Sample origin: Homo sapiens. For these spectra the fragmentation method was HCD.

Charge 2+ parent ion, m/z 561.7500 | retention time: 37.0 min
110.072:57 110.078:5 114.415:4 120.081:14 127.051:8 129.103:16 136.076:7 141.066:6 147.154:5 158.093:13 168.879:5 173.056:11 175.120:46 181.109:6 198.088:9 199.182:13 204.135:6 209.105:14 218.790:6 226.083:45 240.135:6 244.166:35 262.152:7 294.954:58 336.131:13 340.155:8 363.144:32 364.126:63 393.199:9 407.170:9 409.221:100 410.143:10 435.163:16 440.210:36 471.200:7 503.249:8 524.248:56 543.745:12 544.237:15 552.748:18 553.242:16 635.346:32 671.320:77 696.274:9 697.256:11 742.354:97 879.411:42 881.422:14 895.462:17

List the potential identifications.
1. QDHAFDFSR, fairly high

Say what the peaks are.
175.120: y1
262.152: y2
409.221: y3
524.248: y4
671.320: y5
742.354: y6
879.411: y7
440.210: y7(2+)
158.093: y1-NH3
226.083: b2-H2O
363.144: b3-H2O
364.126: b3-NH3
435.163: b4-NH3
696.274: b6-H2O
697.256: b6-NH3
552.748: prec-H2O(2+)
553.242: prec-NH3(2+)
181.109: int HA-CO
209.105: int HA
471.200: int DHAF
110.072: imm H
120.081: imm F

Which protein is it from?
Leucine-rich repeats and immunoglobulin-like domains protein 2 (LRIG2, O94898), residues 1046 to 1054.

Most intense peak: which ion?
The annotation at m/z 409.221 is y3, which stands for the last 3 residues (FSR), charge 1+.

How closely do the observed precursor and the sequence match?
Calc. m/z 561.7518, error -3.2 ppm.